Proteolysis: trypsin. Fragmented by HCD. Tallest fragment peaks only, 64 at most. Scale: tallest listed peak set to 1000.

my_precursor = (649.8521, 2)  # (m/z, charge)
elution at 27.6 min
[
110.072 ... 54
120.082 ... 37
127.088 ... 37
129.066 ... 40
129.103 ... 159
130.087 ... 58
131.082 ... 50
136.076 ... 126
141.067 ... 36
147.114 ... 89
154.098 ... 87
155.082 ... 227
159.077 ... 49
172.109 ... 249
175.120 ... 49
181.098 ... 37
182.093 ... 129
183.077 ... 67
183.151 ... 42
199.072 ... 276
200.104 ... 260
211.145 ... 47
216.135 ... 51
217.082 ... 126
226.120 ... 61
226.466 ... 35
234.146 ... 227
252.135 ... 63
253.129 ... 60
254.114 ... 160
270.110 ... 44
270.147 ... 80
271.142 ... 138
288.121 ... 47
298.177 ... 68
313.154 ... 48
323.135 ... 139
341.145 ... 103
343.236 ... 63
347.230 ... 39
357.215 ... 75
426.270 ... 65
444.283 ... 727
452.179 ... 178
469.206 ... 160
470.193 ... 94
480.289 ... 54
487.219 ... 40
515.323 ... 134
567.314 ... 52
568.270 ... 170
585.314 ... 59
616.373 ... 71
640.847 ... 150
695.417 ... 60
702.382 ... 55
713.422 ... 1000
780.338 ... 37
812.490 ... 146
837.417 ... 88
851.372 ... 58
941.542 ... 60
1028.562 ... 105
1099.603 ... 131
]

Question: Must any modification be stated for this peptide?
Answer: No, there is none to report.

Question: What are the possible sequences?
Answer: QAASEVPTAPLSK (very strong)

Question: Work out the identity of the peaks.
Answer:
129.103,y1-H2O+
130.087,y1-NH3+
131.082,int(AS-CO)
141.067,int(AS-H2O)
147.114,y1+
159.077,int(AS)
172.109,a2+
182.093,b2-H2O+
183.077,b2-NH3+
183.151,int(PL-CO)
199.072,int(SE-H2O)
200.104,b2+
211.145,int(PL)
216.135,y2-H2O+
217.082,int(SE)
234.146,y2+
252.135,int(PTA-H2O)
253.129,b3-H2O+
254.114,b3-NH3+
270.110,int(ASE-H2O)
270.147,int(PTA)
271.142,b3+
288.121,int(ASE)
298.177,int(VPT)
341.145,b4-NH3+
347.230,y3+
357.215,y7++
426.270,y4-H2O+
444.283,y4+
469.206,b5-H2O+
470.193,b5-NH3+
487.219,b5+
515.323,y5+
567.314,int(PTAPLS)
568.270,b6-H2O+
616.373,y6+
640.847,precursor-H2O++
695.417,y7-H2O+
713.422,y7+
812.490,y8+
837.417,b9-H2O+
941.542,y9+
1028.562,y10+
1099.603,y11+

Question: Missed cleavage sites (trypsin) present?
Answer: No, none.

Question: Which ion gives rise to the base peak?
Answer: m/z 713.422 is identified as y7+, representing the last 7 residues (PTAPLSK), charge 1+.